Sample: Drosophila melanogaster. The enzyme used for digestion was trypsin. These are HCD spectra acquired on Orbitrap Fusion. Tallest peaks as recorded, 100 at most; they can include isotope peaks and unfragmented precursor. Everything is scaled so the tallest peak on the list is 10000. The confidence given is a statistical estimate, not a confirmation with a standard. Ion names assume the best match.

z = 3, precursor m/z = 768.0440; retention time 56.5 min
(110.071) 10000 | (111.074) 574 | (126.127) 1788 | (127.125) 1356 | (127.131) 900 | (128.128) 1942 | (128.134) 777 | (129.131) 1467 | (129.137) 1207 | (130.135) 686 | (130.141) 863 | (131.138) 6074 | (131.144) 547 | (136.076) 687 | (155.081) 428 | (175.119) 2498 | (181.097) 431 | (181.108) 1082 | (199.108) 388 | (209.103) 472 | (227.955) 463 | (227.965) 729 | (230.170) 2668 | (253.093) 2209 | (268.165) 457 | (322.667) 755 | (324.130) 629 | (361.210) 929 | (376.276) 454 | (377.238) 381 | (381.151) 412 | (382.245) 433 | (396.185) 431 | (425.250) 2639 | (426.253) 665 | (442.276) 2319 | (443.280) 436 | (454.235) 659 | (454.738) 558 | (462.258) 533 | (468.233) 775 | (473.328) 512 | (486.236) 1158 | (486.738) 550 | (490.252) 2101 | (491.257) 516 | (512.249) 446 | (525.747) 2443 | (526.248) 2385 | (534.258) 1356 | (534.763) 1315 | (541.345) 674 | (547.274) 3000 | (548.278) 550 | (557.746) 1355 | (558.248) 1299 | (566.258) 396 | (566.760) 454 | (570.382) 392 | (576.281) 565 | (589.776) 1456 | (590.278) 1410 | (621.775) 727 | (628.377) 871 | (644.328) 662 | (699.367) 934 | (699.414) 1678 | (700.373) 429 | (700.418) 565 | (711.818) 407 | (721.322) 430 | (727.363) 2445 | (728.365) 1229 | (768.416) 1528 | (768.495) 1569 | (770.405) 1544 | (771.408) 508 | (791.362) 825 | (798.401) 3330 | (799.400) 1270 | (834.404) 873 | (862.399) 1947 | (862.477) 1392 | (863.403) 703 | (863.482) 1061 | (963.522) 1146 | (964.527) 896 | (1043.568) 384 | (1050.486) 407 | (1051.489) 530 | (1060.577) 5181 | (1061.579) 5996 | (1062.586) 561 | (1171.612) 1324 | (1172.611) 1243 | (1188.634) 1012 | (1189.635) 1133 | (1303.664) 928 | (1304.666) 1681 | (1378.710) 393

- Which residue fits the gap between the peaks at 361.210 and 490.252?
  The difference is 129.042, which corresponds to glutamate (E), residue mass 129.043.

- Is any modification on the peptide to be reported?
  Yes, list a TMT 6/10/11-plex tag on the N-terminus and oxidation on M5.

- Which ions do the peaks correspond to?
  175.12 = y1 | 442.28 = y4 | 541.35 = y5 | 628.38 = y6 | 699.41 = y7 | 862.48 = y8 | 963.52 = y9 | 1060.58 = y10 | 1188.63 = y11 | 1303.66 = y12 | 361.21 = b1 | 490.25 = b2 | 547.27 = b3 | 644.33 = b4 | 791.36 = b5 | 862.40 = b6 | 557.75 = b8^2+ | 621.78 = b9^2+ | 425.25 = y4-17 | 1171.61 = y11-17 | 727.36 = b5-64 | 798.40 = b6-64 | 1050.49 = b8-64 | 711.82 = b11-18^2+ | 462.26 = a2 | 834.40 = a6 | 155.08 = internal GP | 181.10 = internal PT-18 | 181.11 = internal AH-28 | 199.11 = internal PT | 209.10 = internal AH | 253.09 = internal HD | 268.17 = internal PGI | 324.13 = internal AHD | 381.15 = internal HDQ | 110.07 = Imm-H | 136.08 = Imm-Y | 230.17 = tag ion | 126.13 = reporter ion | 127.13 = reporter ion | 127.13 = reporter ion | 128.13 = reporter ion | 128.13 = reporter ion | 129.13 = reporter ion | 129.14 = reporter ion | 130.14 = reporter ion | 130.14 = reporter ion | 131.14 = reporter ion | 131.14 = reporter ion | 111.07 = Imm-H 13C | 426.25 = y4-17 13C | 443.28 = y4 13C | 491.26 = b2 13C | 548.28 = b3 13C | 558.25 = b8^2+ 13C | 700.42 = y7 13C | 728.37 = b5-64 13C | 799.40 = b6-64 13C | 863.40 = b6 13C | 863.48 = y8 13C | 964.53 = y9 13C | 1051.49 = b8-64 13C | 1061.58 = y10 13C | 1062.59 = y10 13C2 | 1172.61 = y11-17 13C | 1189.64 = y11 13C

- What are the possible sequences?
  [+229.1629]-MEGPM[+15.9949]AHDQPTYASVPGIR (99%)

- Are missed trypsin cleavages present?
  Count: 0.

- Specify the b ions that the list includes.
  b1, b2, b3, b4, b5, b6, b8 and b9.

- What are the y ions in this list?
  y1, y4, y5, y6, y7, y8, y9, y10, y11 and y12.